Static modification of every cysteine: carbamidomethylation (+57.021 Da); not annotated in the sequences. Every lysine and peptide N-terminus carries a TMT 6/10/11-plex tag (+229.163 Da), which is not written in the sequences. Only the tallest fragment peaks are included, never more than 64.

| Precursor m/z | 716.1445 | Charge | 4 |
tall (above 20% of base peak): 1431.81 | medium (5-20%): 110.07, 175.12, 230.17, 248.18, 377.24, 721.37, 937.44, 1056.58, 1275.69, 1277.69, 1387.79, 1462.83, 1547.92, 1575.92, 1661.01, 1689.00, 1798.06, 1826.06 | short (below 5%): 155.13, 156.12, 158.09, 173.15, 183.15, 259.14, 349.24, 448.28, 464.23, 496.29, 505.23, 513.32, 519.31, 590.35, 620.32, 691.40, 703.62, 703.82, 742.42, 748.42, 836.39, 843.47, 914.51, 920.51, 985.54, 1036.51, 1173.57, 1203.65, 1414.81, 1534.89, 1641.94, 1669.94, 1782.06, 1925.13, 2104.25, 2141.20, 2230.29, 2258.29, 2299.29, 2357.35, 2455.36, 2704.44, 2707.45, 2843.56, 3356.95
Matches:
  CDKEKNLLHVTDTGVGMTR (very high, 99%)
Modified residues: only the fixed ones
Elemental formula: C113[13C]12H212N31[15N]3O37S2
Monoisotopic mass: 2860.5508 Da
Explained intensity: 42%
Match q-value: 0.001
Precursor neutral mass: 2860.549 Da
Residues whose order the peaks leave open: C1-D2, K3-N6, M17-T18
Matched peaks: 110.07 -> imm(H), 158.09 -> y1-NH3, 175.12 -> y1, 230.17 -> whole tag, 259.14 -> y2-NH3, 464.23 -> y4, 505.23 -> b2, 620.32 -> y6, 721.37 -> y7, 836.39 -> y8, 937.44 -> y9, 1036.51 -> y10, 1173.57 -> y11, 1462.83 -> b6, 1547.92 -> a7, 1575.92 -> b7, 1661.01 -> a8, 1689.00 -> b8, 1798.06 -> a9, 1826.06 -> b9, 1925.13 -> b10, 2141.20 -> b12, 2299.29 -> b14, 2357.35 -> y17, 2455.36 -> b16

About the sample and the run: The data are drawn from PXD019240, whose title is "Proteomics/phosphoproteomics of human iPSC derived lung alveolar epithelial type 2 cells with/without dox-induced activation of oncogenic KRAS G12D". Species of origin: Homo sapiens. Recorded for this sample: strain: iPSC line with NKX2-1 GFP and SFTPC tdTomato reporters; material: iPSC-derived alveolar epithelial type 2 cells; genotype: doxycycline-inducible KRAS G12D in AAVS1; extract: whole proteome; tmt mix: doxycycline vs vehicle. enzyme=trypsin. The instrument used was Q Exactive HF-X. These are deconvoluted peaks, so an ion of higher charge, the precursor included, can appear at its 1+ m/z.